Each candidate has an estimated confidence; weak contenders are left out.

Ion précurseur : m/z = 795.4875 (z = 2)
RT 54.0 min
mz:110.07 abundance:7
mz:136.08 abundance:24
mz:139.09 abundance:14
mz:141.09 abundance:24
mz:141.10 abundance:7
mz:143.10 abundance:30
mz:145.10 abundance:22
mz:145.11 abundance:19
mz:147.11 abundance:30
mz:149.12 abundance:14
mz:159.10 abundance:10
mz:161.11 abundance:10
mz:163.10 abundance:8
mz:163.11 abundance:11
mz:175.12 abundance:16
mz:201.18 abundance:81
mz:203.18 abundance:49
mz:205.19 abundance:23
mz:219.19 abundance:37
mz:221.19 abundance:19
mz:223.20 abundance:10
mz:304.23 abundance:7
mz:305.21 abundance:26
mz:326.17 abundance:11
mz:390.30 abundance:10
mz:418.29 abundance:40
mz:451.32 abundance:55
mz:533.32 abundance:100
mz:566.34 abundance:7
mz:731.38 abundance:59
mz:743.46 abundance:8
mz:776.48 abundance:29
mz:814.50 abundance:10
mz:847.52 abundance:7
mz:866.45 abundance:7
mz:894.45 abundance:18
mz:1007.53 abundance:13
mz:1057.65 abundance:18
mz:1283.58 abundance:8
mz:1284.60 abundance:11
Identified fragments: 451.32 = y1 | 566.34 = y2 | 776.48 = y4 | 847.52 = y5 | 1057.65 = y7 | 418.29 = b1 | 533.32 = b2 | 743.46 = b4 | 814.50 = b5 | 390.30 = a1 | 326.17 = DPL internal | 305.21 = whole tag
Possible sequences:
  [+304.2054]-IDPLAPLDK[+304.2054], 99%
Chemical formula: C59[13C]14H124N16[15N]2O20 | Share of listed intensity explained: 35% | Backbone bonds with an ion: 6 of 8 | Source protein: Alcohol dehydrogenase class-3 (ADH5, P11766) | Order not shown by the fragments: P3-L4, P6-L7

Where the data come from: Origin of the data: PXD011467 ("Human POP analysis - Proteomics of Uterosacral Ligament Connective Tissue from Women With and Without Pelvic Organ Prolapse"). The sample analysed here came from Homo sapiens. Recorded for this sample: material: uterosacral ligament connective tissue. The protein sample was treated with trypsin for digestion. Instrument for these spectra: Q Exactive.